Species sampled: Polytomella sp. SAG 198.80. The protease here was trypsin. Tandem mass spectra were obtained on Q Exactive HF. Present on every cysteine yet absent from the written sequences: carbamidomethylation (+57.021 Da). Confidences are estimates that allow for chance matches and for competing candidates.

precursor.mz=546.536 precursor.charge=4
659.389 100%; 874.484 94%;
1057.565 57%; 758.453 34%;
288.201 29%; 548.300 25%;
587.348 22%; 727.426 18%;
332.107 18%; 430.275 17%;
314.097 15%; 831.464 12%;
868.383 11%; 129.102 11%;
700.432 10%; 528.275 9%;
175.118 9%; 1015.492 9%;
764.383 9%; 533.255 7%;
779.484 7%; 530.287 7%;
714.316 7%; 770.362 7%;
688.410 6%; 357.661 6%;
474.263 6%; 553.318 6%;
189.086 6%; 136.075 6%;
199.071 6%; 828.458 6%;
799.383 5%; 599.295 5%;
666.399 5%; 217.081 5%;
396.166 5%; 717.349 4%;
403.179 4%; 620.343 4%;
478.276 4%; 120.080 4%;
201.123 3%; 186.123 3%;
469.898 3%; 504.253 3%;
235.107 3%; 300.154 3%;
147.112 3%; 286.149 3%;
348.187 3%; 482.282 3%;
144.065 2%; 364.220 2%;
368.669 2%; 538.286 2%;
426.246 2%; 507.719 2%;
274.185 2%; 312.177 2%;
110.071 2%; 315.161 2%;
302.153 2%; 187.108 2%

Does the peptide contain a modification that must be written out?
No modifications to list.

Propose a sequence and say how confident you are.
GKEFHDLGGGKPEMIIADIR
Confidence in the match: firm, 99%

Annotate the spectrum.
110.071 imm H; 120.080 imm F; 175.118 y1; 186.123 b2; 288.201 y2; 300.154 internal IAD; 315.161 b3; 357.661 b6²⁺; 474.263 y4; 587.348 y5; 599.295 b5; 700.432 y6; 714.316 b6; 831.464 y7; 1057.565 y9

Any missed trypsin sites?
Number missed: 1, directly after K2.

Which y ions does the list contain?
y1, y2, y4, y5, y6, y7 and y9.